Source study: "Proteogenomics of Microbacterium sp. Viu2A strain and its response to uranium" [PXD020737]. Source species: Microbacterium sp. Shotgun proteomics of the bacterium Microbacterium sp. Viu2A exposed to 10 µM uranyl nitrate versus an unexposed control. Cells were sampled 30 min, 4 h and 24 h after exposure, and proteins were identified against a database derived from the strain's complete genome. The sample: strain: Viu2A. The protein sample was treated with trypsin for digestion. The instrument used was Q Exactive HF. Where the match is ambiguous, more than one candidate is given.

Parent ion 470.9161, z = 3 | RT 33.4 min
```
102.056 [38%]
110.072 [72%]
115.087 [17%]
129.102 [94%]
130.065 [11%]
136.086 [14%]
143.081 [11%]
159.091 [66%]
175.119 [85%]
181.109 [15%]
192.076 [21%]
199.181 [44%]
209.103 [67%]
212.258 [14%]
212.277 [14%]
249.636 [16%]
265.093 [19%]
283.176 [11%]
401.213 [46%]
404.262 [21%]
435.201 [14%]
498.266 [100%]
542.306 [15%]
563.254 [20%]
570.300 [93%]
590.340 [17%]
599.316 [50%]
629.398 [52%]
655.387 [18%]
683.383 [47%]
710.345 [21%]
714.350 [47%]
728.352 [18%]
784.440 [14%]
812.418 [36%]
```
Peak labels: 102.056 -> imm E, 115.087 -> int(AA-CO), 143.081 -> int(AA), 175.119 -> y1, 249.636 -> y4 2+, 401.213 -> y3, 498.266 -> y4, 542.306 -> a6, 570.300 -> b6, 599.316 -> y5, 655.387 -> a7, 683.383 -> b7, 710.345 -> y6-H2O, 728.352 -> y6, 812.418 -> b8
Likeliest peptide: ARAEAALETPPER
Est. probability: 0.99
Modifications: none | Theoretical neutral mass: 1409.7263 Da | Precursor error: +0.1 ppm | Share of listed intensity explained: 49% | Backbone bonds with an ion: 6 of 12 | Precursor neutral mass: 1409.726 Da | Order taken from the database: A1-A6, P11-E12